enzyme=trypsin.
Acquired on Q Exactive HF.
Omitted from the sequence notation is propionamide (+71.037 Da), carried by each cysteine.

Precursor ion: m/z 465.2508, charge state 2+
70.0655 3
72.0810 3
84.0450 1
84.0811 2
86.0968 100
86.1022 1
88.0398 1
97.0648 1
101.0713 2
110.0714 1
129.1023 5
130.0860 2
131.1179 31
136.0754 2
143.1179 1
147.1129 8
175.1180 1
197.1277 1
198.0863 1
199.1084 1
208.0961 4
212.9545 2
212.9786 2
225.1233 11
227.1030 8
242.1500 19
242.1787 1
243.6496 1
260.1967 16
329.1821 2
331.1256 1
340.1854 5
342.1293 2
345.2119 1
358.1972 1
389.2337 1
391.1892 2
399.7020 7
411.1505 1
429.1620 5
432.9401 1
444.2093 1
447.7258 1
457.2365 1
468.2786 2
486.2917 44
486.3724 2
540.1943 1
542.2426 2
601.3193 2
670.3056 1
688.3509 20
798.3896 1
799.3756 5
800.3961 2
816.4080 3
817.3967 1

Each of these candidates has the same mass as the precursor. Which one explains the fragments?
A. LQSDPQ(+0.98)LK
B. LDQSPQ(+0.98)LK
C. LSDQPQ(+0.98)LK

The answer is A, LQSDPQ(+0.98)LK. The number of matched b and y ions is 11 for A, 8 for B and 8 for C.

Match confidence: 98%
Peaks accounted for: [(70.0655, "immonium P"), (84.0450, "immonium Q-NH3"), (84.0811, "immonium K-NH3"), (86.0968, "immonium L/I"), (88.0398, "immonium D"), (101.0713, "immonium Q"), (129.1023, "y_1-H2O"), (130.0860, "y_1-NH3"), (147.1129, "y_1"), (199.1084, "internal PQ(+0.98)-CO"), (225.1233, "b_2-NH3"), (227.1030, "internal PQ(+0.98)"), (242.1500, "b_2"), (243.6496, "y_4²⁺"), (260.1967, "y_2"), (329.1821, "b_3"), (331.1256, "internal QSD"), (340.1854, "internal PQ(+0.98)L"), (342.1293, "internal DPQ(+0.98)"), (399.7020, "y_7-H2O²⁺"), (429.1620, "internal SDPQ(+0.98)"), (444.2093, "b_4"), (468.2786, "y_4-H2O"), (486.2917, "y_4"), (601.3193, "y_5"), (670.3056, "b_6"), (688.3509, "y_6"), (799.3756, "y_7-NH3"), (816.4080, "y_7")]